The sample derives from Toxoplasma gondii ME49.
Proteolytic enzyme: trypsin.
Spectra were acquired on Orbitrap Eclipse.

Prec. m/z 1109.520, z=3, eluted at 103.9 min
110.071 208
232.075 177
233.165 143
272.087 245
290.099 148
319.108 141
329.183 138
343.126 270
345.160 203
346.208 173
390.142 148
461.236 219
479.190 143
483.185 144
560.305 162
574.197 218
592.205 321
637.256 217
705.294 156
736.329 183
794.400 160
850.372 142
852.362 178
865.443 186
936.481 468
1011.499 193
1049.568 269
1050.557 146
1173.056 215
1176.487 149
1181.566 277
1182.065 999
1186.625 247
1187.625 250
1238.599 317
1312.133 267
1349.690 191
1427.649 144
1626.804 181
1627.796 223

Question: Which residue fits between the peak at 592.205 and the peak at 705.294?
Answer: Difference 113.089, in line with leucine or isoleucine (L/I) (residue mass 113.084).

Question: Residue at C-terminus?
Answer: K (lysine).

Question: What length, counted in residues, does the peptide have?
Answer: 30 residues long.

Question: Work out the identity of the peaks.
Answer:
  110.07 immonium H
  232.08 internal AC[Carbamidomethyl]
  272.09 b3-H2O
  290.10 b3
  319.11 internal SAC[Carbamidomethyl]
  329.18 y3-NH3
  343.13 b4-H2O
  345.16 internal C[Carbamidomethyl]AI
  346.21 y3
  461.24 y4
  479.19 internal PDEH
  560.31 y5
  574.20 b6-H2O
  592.21 b6
  637.26 internal PDEHSA
  705.29 b7
  794.40 y7
  852.36 b8
  865.44 y8
  936.48 y9
  1049.57 y10
  1173.06 y21-NH3^2
  1181.57 y21^2
  1186.63 y11
  1187.63 y11+i
  1349.69 y12
  1626.80 y14
  1627.80 y14+i

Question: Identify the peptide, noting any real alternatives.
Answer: SDSAC[Carbamidomethyl]AIFIPDEHSAVNYYHLAASFVDQAK, 99%

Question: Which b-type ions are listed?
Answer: b3, b6, b7 and b8.

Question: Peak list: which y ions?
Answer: y3, y4, y5, y7, y8, y9, y10, y11, y12, y14 and y21.

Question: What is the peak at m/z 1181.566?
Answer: The annotation at m/z 1181.566 is y21^2, which stands for the last 21 residues (PDEHSAVNYYHLAASFVDQAK), charge 2+.